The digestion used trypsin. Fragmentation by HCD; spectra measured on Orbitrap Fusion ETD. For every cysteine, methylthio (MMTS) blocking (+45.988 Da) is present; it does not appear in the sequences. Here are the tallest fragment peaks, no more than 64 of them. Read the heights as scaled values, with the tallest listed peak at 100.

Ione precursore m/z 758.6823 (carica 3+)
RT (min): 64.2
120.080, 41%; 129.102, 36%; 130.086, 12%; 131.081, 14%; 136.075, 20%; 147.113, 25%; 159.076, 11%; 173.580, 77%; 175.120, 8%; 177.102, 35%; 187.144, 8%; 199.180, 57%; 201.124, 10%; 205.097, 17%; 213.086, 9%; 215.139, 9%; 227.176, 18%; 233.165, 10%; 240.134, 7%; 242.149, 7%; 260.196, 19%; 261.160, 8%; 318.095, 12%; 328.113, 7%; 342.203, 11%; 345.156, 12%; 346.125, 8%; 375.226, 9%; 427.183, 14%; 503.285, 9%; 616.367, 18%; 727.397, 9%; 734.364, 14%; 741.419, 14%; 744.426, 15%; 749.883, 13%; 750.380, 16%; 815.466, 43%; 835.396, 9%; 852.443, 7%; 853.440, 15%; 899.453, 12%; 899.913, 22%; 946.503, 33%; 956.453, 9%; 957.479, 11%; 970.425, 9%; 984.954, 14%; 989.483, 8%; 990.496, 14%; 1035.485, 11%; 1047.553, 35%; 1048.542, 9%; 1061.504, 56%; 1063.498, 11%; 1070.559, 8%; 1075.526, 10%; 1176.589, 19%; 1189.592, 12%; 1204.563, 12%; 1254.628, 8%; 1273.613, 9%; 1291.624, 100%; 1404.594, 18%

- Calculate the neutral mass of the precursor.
  Subtract 1.00728 from the m/z and multiply the result by 3: 2273.025 Da.

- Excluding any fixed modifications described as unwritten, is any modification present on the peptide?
  Nope.

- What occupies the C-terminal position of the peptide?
  Lysine, i.e. K.

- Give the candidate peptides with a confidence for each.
  GFTGIDSDYEKPETPECVLK
ID confidence: high, 99%

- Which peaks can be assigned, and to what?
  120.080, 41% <imm F>; 129.102, 36% <y1-H2O>; 130.086, 12% <y1-NH3>; 131.081, 14% <n/a>; 136.075, 20% <imm Y>; 147.113, 25% <y1>; 159.076, 11% <n/a>; 173.580, 77% <n/a>; 175.120, 8% <n/a>; 177.102, 35% <a2>; 187.144, 8% <n/a>; 199.180, 57% <n/a>; 201.124, 10% <n/a>; 205.097, 17% <b2>; 213.086, 9% <n/a>; 215.139, 9% <n/a>; 227.176, 18% <n/a>; 233.165, 10% <n/a>; 240.134, 7% <n/a>; 242.149, 7% <n/a>; 260.196, 19% <y2>; 261.160, 8% <n/a>; 318.095, 12% <internal DSD>; 328.113, 7% <n/a>; 342.203, 11% <n/a>; 345.156, 12% <b4-H2O>; 346.125, 8% <n/a>; 375.226, 9% <n/a>; 427.183, 14% <n/a>; 503.285, 9% <n/a>; 616.367, 18% <n/a>; 727.397, 9% <n/a>; 734.364, 14% <y6>; 741.419, 14% <n/a>; 744.426, 15% <n/a>; 749.883, 13% <n/a>; 750.380, 16% <n/a>; 815.466, 43% <n/a>; 835.396, 9% <y7>; 852.443, 7% <n/a>; 853.440, 15% <n/a>; 899.453, 12% <n/a>; 899.913, 22% <y15^2>; 946.503, 33% <n/a>; 956.453, 9% <y16^2>; 957.479, 11% <n/a>; 970.425, 9% <n/a>; 984.954, 14% <y17^2>; 989.483, 8% <n/a>; 990.496, 14% <n/a>; 1035.485, 11% <y18^2>; 1047.553, 35% <n/a>; 1048.542, 9% <n/a>; 1061.504, 56% <y9>; 1063.498, 11% <n/a>; 1070.559, 8% <n/a>; 1075.526, 10% <n/a>; 1176.589, 19% <n/a>; 1189.592, 12% <y10>; 1204.563, 12% <n/a>; 1254.628, 8% <n/a>; 1273.613, 9% <n/a>; 1291.624, 100% <n/a>; 1404.594, 18% <n/a>
Another precursor seems to contribute: IIDETMAQLQDLK, charge 2, m/z 759.40; its peaks: 227.176: b2, 342.203: b3, 375.226: y3, 503.285: y4, 616.367: y5, 744.426: y6, 815.466: y7, 946.503: y8, 1047.553: y9, 1176.589: y10, 1291.624: y11